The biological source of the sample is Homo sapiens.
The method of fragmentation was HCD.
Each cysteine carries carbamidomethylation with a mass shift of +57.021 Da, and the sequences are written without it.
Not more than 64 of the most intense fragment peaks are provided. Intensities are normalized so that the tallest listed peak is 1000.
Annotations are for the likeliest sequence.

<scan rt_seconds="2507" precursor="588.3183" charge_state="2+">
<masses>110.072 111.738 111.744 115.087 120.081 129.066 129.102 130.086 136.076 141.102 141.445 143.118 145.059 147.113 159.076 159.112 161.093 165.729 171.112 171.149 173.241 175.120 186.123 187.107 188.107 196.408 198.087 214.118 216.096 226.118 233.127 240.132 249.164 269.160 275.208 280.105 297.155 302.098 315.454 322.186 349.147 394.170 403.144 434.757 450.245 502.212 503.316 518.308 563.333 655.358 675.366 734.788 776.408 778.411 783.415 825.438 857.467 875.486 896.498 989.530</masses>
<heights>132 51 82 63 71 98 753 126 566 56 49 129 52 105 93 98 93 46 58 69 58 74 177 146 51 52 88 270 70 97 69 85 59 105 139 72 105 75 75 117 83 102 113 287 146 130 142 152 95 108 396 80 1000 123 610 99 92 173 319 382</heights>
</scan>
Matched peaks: 776.41 is y7; 129.10 is y1-H2O; 675.37 is y6; 989.53 is y9; 875.49 is y8; 187.11 is b2; 503.32 is y4; 275.21 is y2; 130.09 is y1-NH3; 403.14 is int. TGDE; 147.11 is y1; 159.11 is a2; 857.47 is y8-H2O; 302.10 is int. GDE
Best hit: SVNVTGDEVKK (prob. 99%)
Calculated mass: 1174.6194 Da | Precursor mass error: +2.3 ppm | Order not shown by the fragments: S1-V2, G6-D7, E8-V9